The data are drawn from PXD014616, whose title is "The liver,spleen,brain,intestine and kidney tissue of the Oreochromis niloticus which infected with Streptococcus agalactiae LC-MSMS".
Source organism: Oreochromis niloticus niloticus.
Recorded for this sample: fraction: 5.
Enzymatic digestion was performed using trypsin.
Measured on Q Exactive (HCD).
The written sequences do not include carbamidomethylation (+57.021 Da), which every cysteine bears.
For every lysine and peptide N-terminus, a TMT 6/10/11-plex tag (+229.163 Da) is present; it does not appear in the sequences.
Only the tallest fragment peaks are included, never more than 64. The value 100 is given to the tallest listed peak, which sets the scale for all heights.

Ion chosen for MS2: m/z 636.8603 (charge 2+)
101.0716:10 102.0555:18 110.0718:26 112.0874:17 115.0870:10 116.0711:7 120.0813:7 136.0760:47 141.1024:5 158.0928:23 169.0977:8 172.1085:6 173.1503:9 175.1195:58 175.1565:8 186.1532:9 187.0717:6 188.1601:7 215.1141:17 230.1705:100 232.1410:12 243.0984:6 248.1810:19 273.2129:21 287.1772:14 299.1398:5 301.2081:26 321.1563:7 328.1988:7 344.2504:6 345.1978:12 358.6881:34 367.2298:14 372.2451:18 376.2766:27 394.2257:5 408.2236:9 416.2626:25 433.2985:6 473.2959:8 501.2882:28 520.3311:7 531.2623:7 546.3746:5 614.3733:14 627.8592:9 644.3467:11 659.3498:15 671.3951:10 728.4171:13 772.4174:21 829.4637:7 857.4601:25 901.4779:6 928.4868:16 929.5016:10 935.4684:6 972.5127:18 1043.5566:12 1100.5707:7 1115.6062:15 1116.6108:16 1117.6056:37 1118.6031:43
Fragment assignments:
102.0555	imm E
112.0874	imm R-NH3
158.0928	y1-NH3
175.1195	y1
215.1141	y2-NH3
230.1705	whole tag
232.1410	y2
273.2129	a1
301.2081	b1
328.1988	y3-NH3
344.2504	a2
372.2451	b2
416.2626	y4
473.2959	a3
501.2882	b3
614.3733	b4
627.8592	prec-H2O++
659.3498	y7
671.3951	b5
728.4171	b6
829.4637	a7
857.4601	b7
901.4779	y9
972.5127	y10
Likeliest peptide: AAEIGGEALGR (very high, 99%)
Chemical formula: C51[13C]4H94N15[15N]O18
Monoisotopic mass: 1271.7037 Da
Explained intensity: 48%
Source protein: Hemoglobin subunit alpha-B (LOC109201896, A0A669CYL7)
Taxon: Oreochromis niloticus